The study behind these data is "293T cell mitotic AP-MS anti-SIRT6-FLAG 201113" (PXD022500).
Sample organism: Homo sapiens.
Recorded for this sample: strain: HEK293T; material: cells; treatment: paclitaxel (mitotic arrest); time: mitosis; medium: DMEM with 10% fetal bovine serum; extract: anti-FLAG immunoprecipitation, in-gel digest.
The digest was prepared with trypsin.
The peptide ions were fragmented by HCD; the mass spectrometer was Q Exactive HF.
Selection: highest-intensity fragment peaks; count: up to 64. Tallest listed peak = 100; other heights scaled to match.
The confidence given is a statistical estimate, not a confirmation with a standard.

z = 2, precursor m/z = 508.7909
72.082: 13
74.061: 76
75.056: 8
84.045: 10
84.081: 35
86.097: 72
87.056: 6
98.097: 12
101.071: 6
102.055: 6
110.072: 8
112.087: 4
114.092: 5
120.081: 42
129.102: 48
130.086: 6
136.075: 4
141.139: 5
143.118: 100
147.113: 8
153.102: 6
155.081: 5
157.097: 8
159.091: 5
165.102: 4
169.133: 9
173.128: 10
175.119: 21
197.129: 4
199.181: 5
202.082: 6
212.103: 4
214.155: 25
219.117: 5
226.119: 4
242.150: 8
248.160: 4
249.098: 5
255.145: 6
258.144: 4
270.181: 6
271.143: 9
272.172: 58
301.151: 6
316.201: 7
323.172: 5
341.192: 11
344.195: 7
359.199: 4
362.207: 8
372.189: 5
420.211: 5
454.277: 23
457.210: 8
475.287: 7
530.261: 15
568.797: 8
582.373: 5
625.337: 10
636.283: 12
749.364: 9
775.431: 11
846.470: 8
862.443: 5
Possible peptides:
1. [+57.0215]-IASNVLNTK (75%)
2. another sequence or form (25%)
Observed mass: 1015.567 Da
Annotation: 72.082 imm V, 74.061 imm T, 84.081 imm K-NH3, 86.097 imm L/I, 87.056 imm N, 129.102 y1-H2O+, 130.086 y1-NH3+, 143.118 a1+, 147.113 y1+, 214.155 a2+, 242.150 b2+, 248.160 y2+, 301.151 SNV internal, 344.195 y3-H2O+, 362.207 y3+, 372.189 ASNV internal, 475.287 y4+, 775.431 y7+, 846.470 y8+